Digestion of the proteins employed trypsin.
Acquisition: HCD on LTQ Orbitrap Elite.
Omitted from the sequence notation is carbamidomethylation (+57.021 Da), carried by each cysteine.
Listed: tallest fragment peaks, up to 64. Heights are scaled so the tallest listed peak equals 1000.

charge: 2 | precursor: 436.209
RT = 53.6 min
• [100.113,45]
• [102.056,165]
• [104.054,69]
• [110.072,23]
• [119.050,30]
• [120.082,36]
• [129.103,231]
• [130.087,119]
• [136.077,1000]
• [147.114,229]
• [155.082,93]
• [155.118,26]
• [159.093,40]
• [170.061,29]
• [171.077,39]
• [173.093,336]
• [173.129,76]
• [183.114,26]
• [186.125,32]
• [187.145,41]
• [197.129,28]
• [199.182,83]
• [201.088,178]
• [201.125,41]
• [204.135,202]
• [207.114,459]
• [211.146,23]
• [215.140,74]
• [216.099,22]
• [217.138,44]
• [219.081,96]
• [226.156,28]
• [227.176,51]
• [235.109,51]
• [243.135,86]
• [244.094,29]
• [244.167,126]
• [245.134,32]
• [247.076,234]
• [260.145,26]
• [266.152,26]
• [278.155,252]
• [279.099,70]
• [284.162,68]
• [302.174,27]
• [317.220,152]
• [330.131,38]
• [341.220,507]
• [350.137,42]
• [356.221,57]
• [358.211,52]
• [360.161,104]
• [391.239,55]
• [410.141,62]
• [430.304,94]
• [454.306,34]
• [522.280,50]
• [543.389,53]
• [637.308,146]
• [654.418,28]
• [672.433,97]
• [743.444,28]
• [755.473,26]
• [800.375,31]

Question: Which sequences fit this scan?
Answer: AYDMIMK
Confidence: 99%
Runners-up: none

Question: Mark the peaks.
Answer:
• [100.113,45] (?)
• [102.056,165] (?)
• [104.054,69] (Imm-M)
• [110.072,23] (?)
• [119.050,30] (?)
• [120.082,36] (?)
• [129.103,231] (y1-H2O)
• [130.087,119] (y1-NH3)
• [136.077,1000] (Imm-Y)
• [147.114,229] (y1)
• [155.082,93] (?)
• [155.118,26] (?)
• [159.093,40] (?)
• [170.061,29] (?)
• [171.077,39] (?)
• [173.093,336] (?)
• [173.129,76] (?)
• [183.114,26] (?)
• [186.125,32] (?)
• [187.145,41] (?)
• [197.129,28] (?)
• [199.182,83] (?)
• [201.088,178] (?)
• [201.125,41] (?)
• [204.135,202] (?)
• [207.114,459] (a2)
• [211.146,23] (?)
• [215.140,74] (?)
• [216.099,22] (?)
• [217.138,44] (?)
• [219.081,96] (?)
• [226.156,28] (?)
• [227.176,51] (?)
• [235.109,51] (b2)
• [243.135,86] (?)
• [244.094,29] (?)
• [244.167,126] (?)
• [245.134,32] (?)
• [247.076,234] (?)
• [260.145,26] (y2-H2O)
• [266.152,26] (?)
• [278.155,252] (y2)
• [279.099,70] (?)
• [284.162,68] (?)
• [302.174,27] (?)
• [317.220,152] (?)
• [330.131,38] (?)
• [341.220,507] (?)
• [350.137,42] (b3)
• [356.221,57] (?)
• [358.211,52] (?)
• [360.161,104] (internal-DMI)
• [391.239,55] (y3)
• [410.141,62] (internal-YDM)
• [430.304,94] (?)
• [454.306,34] (?)
• [522.280,50] (y4)
• [543.389,53] (?)
• [637.308,146] (y5)
• [654.418,28] (?)
• [672.433,97] (?)
• [743.444,28] (?)
• [755.473,26] (?)
• [800.375,31] (y6)
Probably mixed in: AEEILLGK (2+, m/z 436.76): 201.09: b2, 204.14: y2, 317.22: y3, 330.13: b3, 430.30: y4, 543.39: y5, 672.43: y6